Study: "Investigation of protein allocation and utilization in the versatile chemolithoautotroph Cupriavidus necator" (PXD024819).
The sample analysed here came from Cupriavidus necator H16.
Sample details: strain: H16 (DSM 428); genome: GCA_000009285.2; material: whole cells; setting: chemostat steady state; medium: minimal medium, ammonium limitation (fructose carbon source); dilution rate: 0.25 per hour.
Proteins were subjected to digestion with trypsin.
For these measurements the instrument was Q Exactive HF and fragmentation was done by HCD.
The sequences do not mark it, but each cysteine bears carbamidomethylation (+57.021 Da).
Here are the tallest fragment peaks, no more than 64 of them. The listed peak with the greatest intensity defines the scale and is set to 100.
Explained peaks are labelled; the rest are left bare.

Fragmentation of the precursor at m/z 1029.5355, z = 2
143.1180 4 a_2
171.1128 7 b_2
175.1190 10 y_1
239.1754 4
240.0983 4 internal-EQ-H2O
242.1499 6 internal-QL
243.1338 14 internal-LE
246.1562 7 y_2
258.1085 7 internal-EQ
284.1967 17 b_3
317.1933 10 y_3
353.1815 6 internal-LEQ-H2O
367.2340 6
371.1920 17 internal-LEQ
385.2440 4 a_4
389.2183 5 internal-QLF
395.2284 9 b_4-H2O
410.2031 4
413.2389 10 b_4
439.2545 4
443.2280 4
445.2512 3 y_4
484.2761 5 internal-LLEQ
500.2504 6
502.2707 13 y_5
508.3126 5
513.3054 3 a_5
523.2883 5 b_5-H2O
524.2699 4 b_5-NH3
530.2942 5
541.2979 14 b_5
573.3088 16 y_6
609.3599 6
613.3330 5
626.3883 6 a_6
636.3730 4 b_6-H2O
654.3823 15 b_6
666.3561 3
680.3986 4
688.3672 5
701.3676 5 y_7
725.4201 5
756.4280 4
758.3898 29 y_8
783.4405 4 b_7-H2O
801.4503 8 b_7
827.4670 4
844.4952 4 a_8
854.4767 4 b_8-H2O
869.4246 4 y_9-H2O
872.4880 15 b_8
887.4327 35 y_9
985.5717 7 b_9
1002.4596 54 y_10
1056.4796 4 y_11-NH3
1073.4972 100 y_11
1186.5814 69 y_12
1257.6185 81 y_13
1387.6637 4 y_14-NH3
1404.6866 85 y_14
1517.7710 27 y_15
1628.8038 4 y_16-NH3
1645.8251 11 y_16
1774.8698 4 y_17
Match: GLLEQLFALADEGQAGQAAR 99%
Modifications: none
Molecular formula: C89H144N26O30
Mass error: +1.1 ppm
Intensity explained: 91%
Cleavages seen: 18 of 19
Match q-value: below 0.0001
Protein match: Carbamoyltransferase HypF homolog (hypF1, P45805)
Observed mass: 2057.056 Da
Stretches of unproven order: G1-L2